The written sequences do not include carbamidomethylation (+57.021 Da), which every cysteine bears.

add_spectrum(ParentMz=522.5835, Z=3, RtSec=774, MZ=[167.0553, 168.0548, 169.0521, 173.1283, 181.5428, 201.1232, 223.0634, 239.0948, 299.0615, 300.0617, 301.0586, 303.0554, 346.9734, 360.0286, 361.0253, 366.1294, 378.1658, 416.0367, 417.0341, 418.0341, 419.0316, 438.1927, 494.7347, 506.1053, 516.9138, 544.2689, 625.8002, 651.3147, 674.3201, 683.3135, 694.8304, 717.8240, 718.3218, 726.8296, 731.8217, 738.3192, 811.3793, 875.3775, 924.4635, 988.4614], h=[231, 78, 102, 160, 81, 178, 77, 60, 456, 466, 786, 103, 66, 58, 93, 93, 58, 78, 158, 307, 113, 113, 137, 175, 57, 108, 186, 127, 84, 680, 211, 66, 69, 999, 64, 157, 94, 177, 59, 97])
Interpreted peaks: 738.3192 y6+, 875.3775 y7+ +H, 438.1927 y7++, 988.4614 y8+ +L, 494.7347 y8++, 544.2689 y9++ +V, 625.8002 y10++ +Y, 683.3135 y11++ +D, 726.8296 y12++ +S, 201.1232 b2+ +LS, 674.3201 y6-CH4SO+, 811.3793 y7-CH4SO+, 651.3147 y11-CH4SO++, 694.8304 y12-CH4SO++, 717.8240 y12-H2O++, 718.3218 y12-NH3++, 924.4635 b8-H2O+, 173.1283 a2+, 366.1294 internal SDY, 378.1658 internal DYV
Proposed peptide: LSDYVLHNSNTM(+15.99)R (99%)
PTMs: oxidation on M12
Molecular formula: C65H104N20O23S
Theoretical neutral mass: 1564.7304 Da
Intensity explained: 52%
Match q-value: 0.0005
Organism: Homo sapiens
Precursor neutral mass: 1564.729 Da
Termini: one end was not made by the enzyme
Order not shown by the fragments: N8-R13

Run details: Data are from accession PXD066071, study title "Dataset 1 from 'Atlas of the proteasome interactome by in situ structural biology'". Source species: Homo sapiens. Sample conditions: treatment: in situ SDA crosslinking with UV; fraction: SEC fraction 6. The proteins were cleaved with trypsin. The mass spectrometer used for acquisition was Orbitrap Eclipse.